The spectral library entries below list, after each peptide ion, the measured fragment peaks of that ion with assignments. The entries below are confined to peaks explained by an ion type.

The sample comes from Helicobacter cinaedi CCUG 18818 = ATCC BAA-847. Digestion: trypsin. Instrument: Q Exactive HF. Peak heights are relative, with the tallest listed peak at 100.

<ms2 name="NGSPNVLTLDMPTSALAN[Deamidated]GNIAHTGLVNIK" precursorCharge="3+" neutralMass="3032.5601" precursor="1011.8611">
<mz>129.10 147.11 172.07 184.11 212.10 215.14 241.09 242.08 259.10 260.20 311.17 330.17 357.17 374.24 424.25 453.17 473.31 541.29 551.26 552.24 569.27 618.85 643.41 665.33 676.37 711.89 744.46 881.52 937.51 946.52 952.56 1069.54 1176.61 1236.71 1351.73 1422.77 1535.86 1606.89 1693.93</mz>
<intensity>14 12 37 10 100 11 14 11 26 12 98 33 22 30 29 17 17 16 13 28 25 10 26 14 11 12 37 37 13 58 36 10 22 57 79 61 24 14 11</intensity>
<annotation>"y1-H2O" "y1" "b2" "internal PN-CO" "internal PN" "internal LT" "b3-H2O" "b3-NH3" "b3" "y2" "internal PNV" "internal TLD" "internal PTSA" "y3" "internal PNVL" "b5-NH3" "y4" "internal PTSALA" "b6-H2O" "b6-NH3" "b6" "y12++" "y6" "b7-NH3" "y13++" "y14++" "y7" "y8" "y19-H2O++" "y19++" "y9" "y21++" "y23++" "y12" "y13" "y14" "y15" "y16" "y17"</annotation>
</ms2>
Conf.: 99%

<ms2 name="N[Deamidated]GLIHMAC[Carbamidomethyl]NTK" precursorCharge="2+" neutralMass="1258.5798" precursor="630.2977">
<mz>110.07 129.10 130.09 143.12 147.11 171.11 173.06 223.16 230.15 248.16 251.15 258.15 269.11 286.14 340.14 362.20 431.19 487.73 500.17 522.24 536.28 572.78 593.27 621.30 621.79 667.33 724.31 738.36 843.36 844.35 861.37 898.39 974.45 1012.44</mz>
<intensity>68 55 22 8 33 12 6 6 6 14 16 39 17 46 7 9 63 10 7 22 28 12 57 10 11 15 73 15 8 10 100 10 14 8</intensity>
<annotation>"imm H" "y1-H2O" "y1-NH3" "internal GL-CO" "y1" "internal GL" "b2" "internal IH-CO" "y2-H2O" "y2" "internal IH" "a3" "internal HM" "b3" "internal HMA" "y3" "y7++" "y8++" "internal HMAC[Carbamidomethyl]" "y4" "b5" "y10++" "y5" "prec-H2O++" "prec-NH3++" "b6" "y6" "b7" "y7-H2O" "y7-NH3" "y7" "b8" "y8" "b9"</annotation>
</ms2>
Conf.: 99%

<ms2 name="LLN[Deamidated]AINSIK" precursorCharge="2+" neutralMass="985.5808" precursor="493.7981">
<mz>129.10 130.09 147.11 157.13 185.13 187.07 199.18 202.08 227.18 228.13 229.12 260.20 297.16 300.15 315.16 342.20 347.23 386.20 414.20 444.24 461.27 574.36 645.39 742.41 743.40 760.42 873.50</mz>
<intensity>25 10 20 7 3 4 100 8 16 6 5 7 7 15 6 7 14 4 6 6 24 13 24 6 6 98 24</intensity>
<annotation>"y1-H2O" "y1-NH3" "y1" "internal AI-CO" "internal AI" "internal N[Deamidated]A" "a2" "internal NS" "b2" "internal IN" "internal LN[Deamidated]" "y2" "internal INS-H2O" "internal LN[Deamidated]A" "internal INS" "b3" "y3" "internal AINS" "internal N[Deamidated]AIN" "y4-NH3" "y4" "y5" "y6" "y7-H2O" "y7-NH3" "y7" "y8"</annotation>
</ms2>
Conf.: 99%

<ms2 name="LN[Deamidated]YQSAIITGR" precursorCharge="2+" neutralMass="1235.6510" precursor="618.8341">
<mz>101.07 136.08 158.09 175.12 201.12 229.12 333.19 364.19 414.24 446.27 559.36 630.40 717.43 827.47 828.46 845.49 1008.55 1123.57</mz>
<intensity>11 74 10 51 13 31 23 21 12 34 38 42 100 9 30 79 24 32</intensity>
<annotation>"imm Q" "imm Y" "y1-NH3" "y1" "a2" "b2" "y3" "a3" "y8-H2O++" "y4" "y5" "y6" "y7" "y8-H2O" "y8-NH3" "y8" "y9" "y10"</annotation>
</ms2>
Conf.: 98%